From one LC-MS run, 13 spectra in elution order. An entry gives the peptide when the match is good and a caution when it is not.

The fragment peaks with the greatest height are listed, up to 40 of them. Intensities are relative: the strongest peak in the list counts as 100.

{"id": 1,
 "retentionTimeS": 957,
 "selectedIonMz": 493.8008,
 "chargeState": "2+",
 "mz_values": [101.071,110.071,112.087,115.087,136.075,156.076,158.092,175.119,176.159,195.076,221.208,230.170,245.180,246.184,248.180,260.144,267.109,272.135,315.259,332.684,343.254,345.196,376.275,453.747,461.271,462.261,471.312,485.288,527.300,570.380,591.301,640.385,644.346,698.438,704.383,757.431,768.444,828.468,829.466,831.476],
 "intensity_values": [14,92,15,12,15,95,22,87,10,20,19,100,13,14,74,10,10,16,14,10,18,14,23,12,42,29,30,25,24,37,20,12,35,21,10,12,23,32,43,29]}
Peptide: [+229.1629]-LGAINNR
Certainty: strong, 95%
Theoretical neutral mass: 985.5872 Da
Taxon: Oceanidesulfovibrio marinus
Peak annotations: 175.119: y1, 644.346: y6, 343.254: b1, 471.312: b3, 698.438: b5, 158.092: y1-NH3, 272.135: y2-NH3, 315.259: a1, 485.288: p-NH3++, 112.087: immonium R-NH3, 230.170: intact tag

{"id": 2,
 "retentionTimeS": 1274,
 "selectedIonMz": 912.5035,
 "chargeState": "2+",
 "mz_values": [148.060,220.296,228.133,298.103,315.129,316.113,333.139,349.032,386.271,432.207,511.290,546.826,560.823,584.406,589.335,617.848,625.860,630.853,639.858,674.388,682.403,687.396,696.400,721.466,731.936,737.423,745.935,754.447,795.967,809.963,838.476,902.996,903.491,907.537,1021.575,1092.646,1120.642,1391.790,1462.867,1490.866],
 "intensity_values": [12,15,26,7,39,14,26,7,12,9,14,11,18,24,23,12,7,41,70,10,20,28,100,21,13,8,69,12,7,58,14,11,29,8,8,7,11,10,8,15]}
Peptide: [+229.1629]-RVVHGENVGTLVQGE selected as M+1
Certainty: very strong, 99%
Theoretical neutral mass: 1821.9900 Da
Taxon: Oceanidesulfovibrio marinus
Peak annotations: 148.060: y1, 333.139: y3, 432.207: y4, 386.271: b1, 584.406: b3, 721.466: b4, 907.537: b6, 1021.575: b7, 511.290: b7++, 1120.642: b8, 560.823: b8++, 589.335: b9++, 639.858: b10++, 1391.790: b11, 696.400: b11++, 1490.866: b12, 745.935: b12++, 809.963: b13++, 838.476: b14++, 315.129: y3-H2O, 316.113: y3-NH3, 630.853: b10-H2O++, 687.396: b11-H2O++, 737.423: b12-NH3++, 1092.646: a8, 1462.867: a12, 902.996: p-H2O++, 903.491: p-NH3++, 228.133: int(VQ)

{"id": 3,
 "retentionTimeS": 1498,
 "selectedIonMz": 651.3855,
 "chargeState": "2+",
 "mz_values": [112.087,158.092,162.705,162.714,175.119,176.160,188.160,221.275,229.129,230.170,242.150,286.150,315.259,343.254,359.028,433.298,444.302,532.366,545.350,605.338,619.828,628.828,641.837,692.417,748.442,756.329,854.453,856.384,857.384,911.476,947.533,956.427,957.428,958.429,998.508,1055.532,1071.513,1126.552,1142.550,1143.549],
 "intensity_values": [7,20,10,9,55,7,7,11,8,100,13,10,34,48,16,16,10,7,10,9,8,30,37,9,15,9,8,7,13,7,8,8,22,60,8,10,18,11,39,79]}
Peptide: ALGIAQSEVGK[+229.1629]
Certainty: moderate, 80%
Other possibilities: anything else (very weak, 20%)
Peak annotations: 433.298: y2, 532.366: y3, 748.442: y5, 947.533: y7, 242.150: b3, 230.170: intact tag

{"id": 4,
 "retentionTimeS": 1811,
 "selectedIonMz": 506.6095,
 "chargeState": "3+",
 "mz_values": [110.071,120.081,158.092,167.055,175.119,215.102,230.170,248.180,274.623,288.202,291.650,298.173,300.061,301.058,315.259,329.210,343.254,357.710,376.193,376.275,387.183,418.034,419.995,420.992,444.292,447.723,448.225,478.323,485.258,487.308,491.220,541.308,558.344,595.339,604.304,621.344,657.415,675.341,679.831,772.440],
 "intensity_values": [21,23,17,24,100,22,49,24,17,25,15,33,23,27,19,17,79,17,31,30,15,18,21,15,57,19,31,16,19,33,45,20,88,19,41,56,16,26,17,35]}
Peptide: [+229.1629]-SVAAVDAALN[+0.9840]SNR
Certainty: moderate, 80%
Other possibilities: [+229.1629]-SVAAVDAALNSN[+0.9840]R (very weak, 20%)
The doubt is over which residue is modified.
Taxon: Oceanidesulfovibrio marinus
Peak annotations (top candidate): 175.119: y1, 376.193: y3, 491.220: y4, 604.304: y5, 675.341: y6, 487.308: b3, 558.344: b4, 657.415: b5, 772.440: b6, 158.092: y1-NH3, 230.170: intact tag

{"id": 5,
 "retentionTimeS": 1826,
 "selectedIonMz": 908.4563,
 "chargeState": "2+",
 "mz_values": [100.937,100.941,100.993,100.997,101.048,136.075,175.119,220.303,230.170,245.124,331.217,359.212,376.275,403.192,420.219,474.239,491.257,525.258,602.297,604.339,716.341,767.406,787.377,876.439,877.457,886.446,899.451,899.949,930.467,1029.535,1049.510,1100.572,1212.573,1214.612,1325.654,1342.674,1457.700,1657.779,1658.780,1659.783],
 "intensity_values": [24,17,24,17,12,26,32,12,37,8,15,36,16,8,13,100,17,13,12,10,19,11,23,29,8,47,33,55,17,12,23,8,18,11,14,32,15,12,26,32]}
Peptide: [+229.1629]-EN[+0.9840]QNAVYYIAGTSR
Certainty: very strong, 99%
Theoretical neutral mass: 1814.9002 Da
Taxon: Oceanidesulfovibrio marinus
Peak annotations: 175.119: y1, 420.219: y4, 491.257: y5, 604.339: y6, 767.406: y7, 930.467: y8, 1029.535: y9, 1100.572: y10, 1214.612: y11, 1342.674: y12, 1457.700: y13, 359.212: b1, 474.239: b2, 602.297: b3, 716.341: b4, 787.377: b5, 886.446: b6, 1049.510: b7, 1212.573: b8, 1325.654: b9, 245.124: y2-NH3, 403.192: y4-NH3, 331.217: a1, 899.451: p-H2O++, 899.949: p-NH3++, 136.075: immonium Y, 230.170: intact tag

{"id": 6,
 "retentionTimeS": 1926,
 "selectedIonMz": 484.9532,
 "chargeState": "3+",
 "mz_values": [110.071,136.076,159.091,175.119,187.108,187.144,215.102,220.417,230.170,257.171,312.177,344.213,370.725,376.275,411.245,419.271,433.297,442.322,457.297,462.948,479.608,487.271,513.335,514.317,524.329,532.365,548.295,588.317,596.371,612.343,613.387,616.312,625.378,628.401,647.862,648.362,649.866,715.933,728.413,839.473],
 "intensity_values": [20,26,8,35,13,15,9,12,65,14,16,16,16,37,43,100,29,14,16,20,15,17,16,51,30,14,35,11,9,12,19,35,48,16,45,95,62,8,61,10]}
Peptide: [+229.1629]-NLGVDVTIVHR selected as M+1
Certainty: strong, 90%
Theoretical neutral mass: 1450.8459 Da
Peak annotations: 175.119: y1, 312.177: y2, 411.245: y3, 524.329: y4, 625.378: y5, 839.473: y7, 344.213: b1, 457.297: b2, 514.317: b3, 613.387: b4, 728.413: b5, 110.071: immonium H, 230.170: intact tag

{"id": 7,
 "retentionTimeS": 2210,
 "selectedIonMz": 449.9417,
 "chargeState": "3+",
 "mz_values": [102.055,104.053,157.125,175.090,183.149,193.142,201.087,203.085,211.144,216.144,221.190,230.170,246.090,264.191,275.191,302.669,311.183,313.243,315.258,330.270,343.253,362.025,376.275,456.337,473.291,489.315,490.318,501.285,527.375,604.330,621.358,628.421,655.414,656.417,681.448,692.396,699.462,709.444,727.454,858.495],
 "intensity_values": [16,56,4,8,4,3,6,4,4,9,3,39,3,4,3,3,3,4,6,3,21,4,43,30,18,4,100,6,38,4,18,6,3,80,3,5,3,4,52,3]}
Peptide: [+229.1629]-IIAEAMNK[+229.1629]
Certainty: very strong, 99%
Theoretical neutral mass: 1346.7998 Da
Taxon: Oceanidesulfovibrio marinus
Peak annotations: 376.275: y1, 490.318: y2, 621.358: y3, 311.183: y3++, 692.396: y4, 343.253: b1, 456.337: b2, 527.375: b3, 656.417: b4, 727.454: b5, 858.495: b6, 473.291: y2-NH3, 604.330: y3-NH3, 302.669: y3-NH3++, 709.444: b5-H2O, 315.258: a1, 628.421: a4, 699.462: a5, 175.090: int(AM-CO), 201.087: int(AE), 203.085: int(AM), 246.090: int(MN), 102.055: immonium E, 104.053: immonium M, 230.170: intact tag

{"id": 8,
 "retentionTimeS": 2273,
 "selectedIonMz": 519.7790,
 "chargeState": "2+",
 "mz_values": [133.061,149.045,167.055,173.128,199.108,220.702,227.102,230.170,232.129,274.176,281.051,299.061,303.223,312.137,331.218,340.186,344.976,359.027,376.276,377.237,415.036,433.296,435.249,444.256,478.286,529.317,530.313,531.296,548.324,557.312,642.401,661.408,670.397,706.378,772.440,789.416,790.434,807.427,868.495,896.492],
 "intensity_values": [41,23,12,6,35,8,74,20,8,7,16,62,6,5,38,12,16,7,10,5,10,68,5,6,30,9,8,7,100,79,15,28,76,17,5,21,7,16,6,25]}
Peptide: [+229.1629]-FTPMTVN
Certainty: moderate, 65%
Other possibilities: anything else (very weak, 35%)
Peak annotations: 133.061: y1, 232.129: y2, 377.237: b1, 478.286: b2, 706.378: b4, 807.427: b5, 789.416: b5-H2O, 230.170: intact tag

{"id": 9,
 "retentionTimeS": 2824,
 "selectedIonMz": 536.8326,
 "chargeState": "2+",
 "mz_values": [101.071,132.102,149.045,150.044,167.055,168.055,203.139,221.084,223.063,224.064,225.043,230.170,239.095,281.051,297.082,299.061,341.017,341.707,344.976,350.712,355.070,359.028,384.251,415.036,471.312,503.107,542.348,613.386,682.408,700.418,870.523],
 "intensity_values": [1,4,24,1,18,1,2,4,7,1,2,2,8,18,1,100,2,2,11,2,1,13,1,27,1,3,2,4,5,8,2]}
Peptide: [+229.1629]-GLAAASIGAL
Certainty: strong, 90%
Theoretical neutral mass: 1071.6491 Da
Taxon: Oceanidesulfovibrio marinus
Peak annotations: 132.102: y1, 203.139: y2, 471.312: b3, 542.348: b4, 613.386: b5, 700.418: b6, 870.523: b8, 682.408: b6-H2O, 230.170: intact tag

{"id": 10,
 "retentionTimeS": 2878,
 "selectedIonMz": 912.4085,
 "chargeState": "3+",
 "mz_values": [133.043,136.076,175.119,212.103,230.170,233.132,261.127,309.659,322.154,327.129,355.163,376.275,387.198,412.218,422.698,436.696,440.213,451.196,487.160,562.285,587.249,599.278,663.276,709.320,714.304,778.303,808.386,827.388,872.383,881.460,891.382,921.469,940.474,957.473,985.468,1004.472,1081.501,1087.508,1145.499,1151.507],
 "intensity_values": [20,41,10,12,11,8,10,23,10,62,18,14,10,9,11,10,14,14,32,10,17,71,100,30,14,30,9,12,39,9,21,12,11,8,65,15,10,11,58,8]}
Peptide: [+229.1629]-TAC[+57.0215]M[+15.9949]YIC[+57.0215]PNDLMILDPDEM[+31.9898]R
Certainty: very weak, 20%
Other possibilities: [+229.1629]-TAC[+57.0215]M[+15.9949]YIC[+57.0215]PNDLM[+31.9898]ILDPDEMR (very weak, 15%); anything else (moderate, 65%)
The doubt is over which residue is modified.
Peak annotations (top candidate): 175.119: y1, 1151.507: y9, 562.285: b3, 709.320: b4, 872.383: b5, 985.468: b6, 1145.499: b7, 808.386: b5-CH4SO, 921.469: b6-CH4SO, 1081.501: b7-CH4SO, 957.473: a6, 327.129: int(PND), 440.213: int(PNDL), 487.160: int(C[+57.0215]PND), 133.043: immonium C(cam), 136.076: immonium Y, 230.170: intact tag

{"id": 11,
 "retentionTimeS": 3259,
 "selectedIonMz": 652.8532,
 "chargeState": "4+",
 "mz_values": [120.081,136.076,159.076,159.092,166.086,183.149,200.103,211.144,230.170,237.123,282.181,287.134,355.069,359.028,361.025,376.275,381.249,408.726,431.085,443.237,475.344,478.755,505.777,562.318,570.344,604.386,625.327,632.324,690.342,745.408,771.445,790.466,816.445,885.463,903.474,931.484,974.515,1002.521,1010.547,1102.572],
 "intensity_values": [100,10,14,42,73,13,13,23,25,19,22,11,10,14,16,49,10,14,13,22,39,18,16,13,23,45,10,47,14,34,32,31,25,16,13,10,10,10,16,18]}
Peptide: [+229.1629]-TWDIASAQFPDK[+229.1629]PASANLAF
Certainty: strong, 90%
Theoretical neutral mass: 2607.3739 Da
Peak annotations: 166.086: y1, 237.123: y2, 632.324: b3, 745.408: b4, 816.445: b5, 903.474: b6, 974.515: b7, 1102.572: b8, 885.463: b6-H2O, 159.076: int(AS), 200.103: int(AQ), 287.134: int(SAQ), 570.344: int(PDK[+229.1629]), 120.081: immonium F, 159.092: immonium W, 230.170: intact tag

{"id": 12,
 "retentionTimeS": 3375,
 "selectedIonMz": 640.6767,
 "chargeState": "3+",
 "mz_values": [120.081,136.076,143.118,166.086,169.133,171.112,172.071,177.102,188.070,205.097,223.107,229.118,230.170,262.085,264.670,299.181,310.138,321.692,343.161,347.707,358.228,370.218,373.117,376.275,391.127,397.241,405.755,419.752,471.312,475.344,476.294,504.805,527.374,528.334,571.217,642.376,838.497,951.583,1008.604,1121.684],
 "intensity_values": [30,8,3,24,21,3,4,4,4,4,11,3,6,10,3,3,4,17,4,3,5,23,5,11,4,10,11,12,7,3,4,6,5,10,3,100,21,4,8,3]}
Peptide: [+229.1629]-QLGNPVIGIVENM[+15.9949]SGF
Certainty: very strong, 99%
Theoretical neutral mass: 1919.0025 Da
Taxon: Oceanidesulfovibrio marinus
Peak annotations: 166.086: y1, 223.107: y2, 310.138: y3, 571.217: y5, 358.228: b1, 471.312: b2, 528.334: b3, 642.376: b4, 838.497: b6, 951.583: b7, 1008.604: b8, 1121.684: b9, 205.097: y2-H2O, 143.118: int(LG-CO), 171.112: int(LG), 172.071: int(GN), 229.118: int(VE), 262.085: int(NM[+15.9949]), 343.161: int(VEN), 373.117: int(ENM[+15.9949]-H2O), 391.127: int(ENM[+15.9949]), 120.081: immonium F, 230.170: intact tag

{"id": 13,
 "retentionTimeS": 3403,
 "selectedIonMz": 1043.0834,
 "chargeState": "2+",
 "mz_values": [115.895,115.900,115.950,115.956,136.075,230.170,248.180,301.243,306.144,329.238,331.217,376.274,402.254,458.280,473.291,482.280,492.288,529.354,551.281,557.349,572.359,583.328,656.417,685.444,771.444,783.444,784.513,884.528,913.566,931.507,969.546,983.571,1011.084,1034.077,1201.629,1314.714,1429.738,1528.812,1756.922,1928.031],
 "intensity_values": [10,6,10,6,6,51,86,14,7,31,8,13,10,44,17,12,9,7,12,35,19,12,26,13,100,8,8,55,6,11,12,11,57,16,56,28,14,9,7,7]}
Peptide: [+229.1629]-TAAVLVELIQGEGGVRP[+15.9949]M
Certainty: weak, 45%
Other possibilities: [+229.1629]-TAAVLVELIQGEGGVRPM[+15.9949] (very weak, 25%); anything else (very weak, 30%)
The doubt is over which residue is modified.
Peak annotations (top candidate): 331.217: b1, 402.254: b2, 473.291: b3, 572.359: b4, 685.444: b5, 784.513: b6, 1034.077: p-H2O++, 230.170: intact tag

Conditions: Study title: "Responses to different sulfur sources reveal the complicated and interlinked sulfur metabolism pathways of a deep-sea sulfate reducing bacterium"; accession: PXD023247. The sample was obtained from Oceanidesulfovibrio marinus. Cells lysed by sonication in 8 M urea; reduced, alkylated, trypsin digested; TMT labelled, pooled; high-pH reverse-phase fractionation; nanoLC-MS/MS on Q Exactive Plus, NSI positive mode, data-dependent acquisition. Recorded for this sample: run type: fraction series; strain: CS1; material: cells. The peptides come from proteins digested with trypsin. Fragment spectra were generated by HCD and measured on Q Exactive Plus.